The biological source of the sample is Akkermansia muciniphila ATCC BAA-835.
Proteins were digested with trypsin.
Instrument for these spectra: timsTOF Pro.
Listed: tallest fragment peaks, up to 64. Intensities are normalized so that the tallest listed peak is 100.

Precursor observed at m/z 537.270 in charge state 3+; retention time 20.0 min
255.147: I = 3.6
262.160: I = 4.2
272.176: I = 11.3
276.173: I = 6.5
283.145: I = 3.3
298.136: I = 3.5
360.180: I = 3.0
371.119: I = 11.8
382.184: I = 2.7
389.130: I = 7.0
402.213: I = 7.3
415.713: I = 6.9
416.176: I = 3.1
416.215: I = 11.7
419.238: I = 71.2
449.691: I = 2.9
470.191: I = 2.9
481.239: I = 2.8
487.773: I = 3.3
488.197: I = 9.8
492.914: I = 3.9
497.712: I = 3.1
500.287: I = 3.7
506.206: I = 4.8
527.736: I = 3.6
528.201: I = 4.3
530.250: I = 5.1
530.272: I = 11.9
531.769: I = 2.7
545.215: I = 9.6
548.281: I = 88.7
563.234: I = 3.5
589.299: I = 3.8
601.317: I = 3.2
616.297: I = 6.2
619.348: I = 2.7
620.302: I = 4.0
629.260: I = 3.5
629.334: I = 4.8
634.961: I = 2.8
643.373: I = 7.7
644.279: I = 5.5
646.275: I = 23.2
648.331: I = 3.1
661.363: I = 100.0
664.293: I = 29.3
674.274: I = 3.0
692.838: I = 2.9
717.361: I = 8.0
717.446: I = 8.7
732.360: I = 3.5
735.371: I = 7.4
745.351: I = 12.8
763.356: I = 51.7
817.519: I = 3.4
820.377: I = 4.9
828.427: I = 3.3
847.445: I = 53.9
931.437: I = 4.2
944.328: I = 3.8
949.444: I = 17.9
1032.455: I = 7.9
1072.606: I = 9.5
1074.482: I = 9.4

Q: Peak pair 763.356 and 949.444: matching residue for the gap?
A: Delta = 186.088; match: tryptophan (W) (residue mass 186.079).

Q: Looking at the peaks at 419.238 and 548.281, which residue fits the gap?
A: The distance between the peaks is 129.043, which fits the residue mass of glutamate (E), 129.043.

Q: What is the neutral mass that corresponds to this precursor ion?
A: In daltons, 1608.788, from (m/z − 1.00728) × 3.

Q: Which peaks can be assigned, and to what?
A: y3 419.238, y4 548.281, y5 661.363, y6 847.445, b2 276.173, b6 664.293, b7 763.356, b7 2+ 382.184, b8 949.444, b9 2+ 531.769, y3-NH3 402.213, y4-H2O 530.272, y6-NH3 2+ 415.713, b6-H2O 646.275, b7-H2O 745.351, b8-H2O 931.437, a7 735.371, DGDT internal 389.130, KDGD internal 416.176, TVWI internal 500.287

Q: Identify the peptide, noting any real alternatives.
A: FKDGDTVWIEPFR
Match confidence: 0.99
Lower-ranked matches: none

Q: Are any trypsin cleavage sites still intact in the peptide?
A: The enzyme failed to cut after K2, giving a count of 1.

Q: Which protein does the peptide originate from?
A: 4Fe-4S ferredoxin iron-sulfur binding domain protein (Amuc_0984, B2UQS8), residues 95 to 107.

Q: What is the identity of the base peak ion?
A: mz=661.363; ion=y5; description=the last 5 residues (IEPFR), charge 1+

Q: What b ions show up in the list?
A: b2, b6, b7, b8 and b9.